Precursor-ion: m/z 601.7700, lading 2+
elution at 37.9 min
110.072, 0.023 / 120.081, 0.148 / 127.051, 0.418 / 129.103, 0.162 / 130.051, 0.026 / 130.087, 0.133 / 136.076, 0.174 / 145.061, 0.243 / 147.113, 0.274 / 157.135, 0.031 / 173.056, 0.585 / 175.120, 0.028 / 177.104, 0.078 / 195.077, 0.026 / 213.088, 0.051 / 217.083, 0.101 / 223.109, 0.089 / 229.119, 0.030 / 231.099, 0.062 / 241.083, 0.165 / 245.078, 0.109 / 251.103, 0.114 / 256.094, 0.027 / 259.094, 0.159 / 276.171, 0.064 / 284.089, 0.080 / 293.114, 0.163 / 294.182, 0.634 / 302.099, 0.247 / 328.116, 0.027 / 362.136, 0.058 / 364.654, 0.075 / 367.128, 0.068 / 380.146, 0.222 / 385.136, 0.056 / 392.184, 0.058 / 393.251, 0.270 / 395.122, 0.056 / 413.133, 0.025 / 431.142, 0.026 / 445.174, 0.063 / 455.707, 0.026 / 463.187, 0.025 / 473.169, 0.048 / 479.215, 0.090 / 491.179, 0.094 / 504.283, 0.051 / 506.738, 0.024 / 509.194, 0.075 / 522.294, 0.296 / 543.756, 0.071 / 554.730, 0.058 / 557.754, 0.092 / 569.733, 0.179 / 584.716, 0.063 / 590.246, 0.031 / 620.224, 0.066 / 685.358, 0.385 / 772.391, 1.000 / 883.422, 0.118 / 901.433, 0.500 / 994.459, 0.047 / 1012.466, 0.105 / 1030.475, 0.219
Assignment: GDEESYEVFK
Chance of being right: 90%
Modified residues: none; Formula: C53H75N11O21; Monoisotopic mass: 1201.5139 Da; Precursor error: +9.6 ppm; Matched intensity: 80%
Assignments:
ion	m/z
y1	147.113
y2	294.182
y3	393.251
y4	522.294
y5	685.358
y6	772.391
y7	901.433
y8	1030.475
b2	173.056
b3	302.099
b4	431.142
y1-H2O	129.103
y1-NH3	130.087
y2-H2O	276.171
y4-H2O	504.283
y7-H2O	883.422
y8-H2O	1012.466
y8-H2O^2+	506.738
b3-H2O	284.089
b4-H2O	413.133
a2	145.061
int(ES)	217.083
int(SY-CO)	223.109
int(EV)	229.119
int(EE-CO)	231.099
int(EE-H2O)	241.083
int(DE)	245.078
int(SY)	251.103
int(EE)	259.094
int(YE)	293.114
int(ESY-H2O)	362.136
int(ESY)	380.146
int(YEV)	392.184
int(SYEV)	479.215
int(EESY)	509.194
imm. F	120.081
imm. Y	136.076

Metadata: The analysed material came from Homo sapiens. Fragmentation = HCD.